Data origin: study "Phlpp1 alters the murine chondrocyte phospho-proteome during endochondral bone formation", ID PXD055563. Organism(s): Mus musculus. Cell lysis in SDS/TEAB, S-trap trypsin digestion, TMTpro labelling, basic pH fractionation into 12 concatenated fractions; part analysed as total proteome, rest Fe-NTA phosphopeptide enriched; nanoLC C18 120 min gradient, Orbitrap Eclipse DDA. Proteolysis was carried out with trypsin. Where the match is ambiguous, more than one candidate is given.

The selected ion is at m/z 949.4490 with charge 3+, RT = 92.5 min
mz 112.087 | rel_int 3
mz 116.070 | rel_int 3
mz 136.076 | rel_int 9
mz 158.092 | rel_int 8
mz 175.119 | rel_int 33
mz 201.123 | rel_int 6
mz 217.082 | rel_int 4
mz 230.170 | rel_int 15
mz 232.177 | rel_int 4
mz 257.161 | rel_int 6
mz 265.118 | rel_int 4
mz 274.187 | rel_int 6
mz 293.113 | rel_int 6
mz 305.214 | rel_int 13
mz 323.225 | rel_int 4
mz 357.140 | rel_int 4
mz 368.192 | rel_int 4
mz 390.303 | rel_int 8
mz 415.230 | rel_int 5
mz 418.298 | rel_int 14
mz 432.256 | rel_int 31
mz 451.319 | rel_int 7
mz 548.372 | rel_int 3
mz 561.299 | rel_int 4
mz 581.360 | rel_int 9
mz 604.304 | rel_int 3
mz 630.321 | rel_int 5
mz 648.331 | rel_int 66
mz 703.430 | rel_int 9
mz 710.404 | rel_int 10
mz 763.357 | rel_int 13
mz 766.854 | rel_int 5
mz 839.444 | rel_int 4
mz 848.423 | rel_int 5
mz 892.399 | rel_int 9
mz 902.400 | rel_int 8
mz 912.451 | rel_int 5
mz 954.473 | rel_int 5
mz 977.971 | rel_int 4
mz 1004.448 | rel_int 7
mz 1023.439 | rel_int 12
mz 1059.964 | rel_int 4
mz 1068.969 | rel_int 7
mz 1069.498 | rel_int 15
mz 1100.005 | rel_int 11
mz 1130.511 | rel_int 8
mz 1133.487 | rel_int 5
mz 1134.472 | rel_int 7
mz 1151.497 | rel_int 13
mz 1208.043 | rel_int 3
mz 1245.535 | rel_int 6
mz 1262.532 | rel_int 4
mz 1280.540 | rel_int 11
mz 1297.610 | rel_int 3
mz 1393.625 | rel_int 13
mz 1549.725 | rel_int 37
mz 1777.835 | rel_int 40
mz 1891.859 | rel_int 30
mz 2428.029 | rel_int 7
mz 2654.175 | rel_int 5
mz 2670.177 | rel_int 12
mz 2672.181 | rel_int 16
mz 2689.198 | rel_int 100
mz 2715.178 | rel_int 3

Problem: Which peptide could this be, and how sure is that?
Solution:
1. [+304.2071]-LYEEDDLDRLEQMEDSEGTVR 99%

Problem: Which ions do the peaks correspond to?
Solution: y1 at 175.119 | y2 at 274.187 | y4 at 432.256 | y5 at 561.299 | y6 at 648.331 | y7 at 763.357 | y8 at 892.399 | y9 at 1023.439 | y10 at 1151.497 | y11 at 1280.540 | y12 at 1393.625 | y13 at 1549.725 | y15 at 1777.835 | y17^2 at 1004.448 | y18^2 at 1068.969 | y19^2 at 1133.487 | b1 at 418.298 | b2 at 581.360 | b3 at 710.404 | b4 at 839.444 | b5 at 954.473 | b6 at 1069.498 | b8 at 1297.610 | b11^2 at 848.423 | b12^2 at 912.451 | b13^2 at 977.971 | b15^2 at 1100.005 | b17^2 at 1208.043 | y1-17 at 158.092 | y2-17 at 257.161 | y4-17 at 415.230 | y6-18 at 630.321 | y10-17 at 1134.472 | y11-18 at 1262.532 | y13-17^2 at 766.854 | y18-18^2 at 1059.964 | a1 at 390.303 | internal TV at 201.123 | internal SE at 217.082 | internal YE-28 at 265.118 | internal YE at 293.113 | R-17 immonium at 112.087 | Y immonium at 136.076 | intact tag at 305.214

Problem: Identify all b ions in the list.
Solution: b1, b2, b3, b4, b5, b6, b8, b11, b12, b13, b15 and b17.

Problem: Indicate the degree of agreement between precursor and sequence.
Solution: The calculated m/z comes out at 949.4489, for an error of +0.1 ppm.